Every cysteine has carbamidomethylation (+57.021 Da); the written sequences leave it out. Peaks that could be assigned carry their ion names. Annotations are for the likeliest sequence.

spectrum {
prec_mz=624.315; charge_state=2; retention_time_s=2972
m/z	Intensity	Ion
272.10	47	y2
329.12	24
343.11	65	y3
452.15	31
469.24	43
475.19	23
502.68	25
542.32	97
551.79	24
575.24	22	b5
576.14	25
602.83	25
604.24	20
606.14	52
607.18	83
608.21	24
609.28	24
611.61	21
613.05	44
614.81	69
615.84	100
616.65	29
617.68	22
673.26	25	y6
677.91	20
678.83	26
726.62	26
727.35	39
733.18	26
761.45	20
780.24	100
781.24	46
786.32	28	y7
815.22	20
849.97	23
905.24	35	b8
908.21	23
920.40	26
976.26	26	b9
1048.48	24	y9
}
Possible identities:
1. AQDFICGLAPR (prob. 0.98)
Share of listed intensity explained: 19%; Backbone bonds with an ion: 5 of 10; Observed mass: 1246.615 Da

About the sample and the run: Enzymatic digestion was performed using trypsin. For these spectra the fragmentation method was CID. Fragment masses are of low resolution, good to about 0.5 m/z.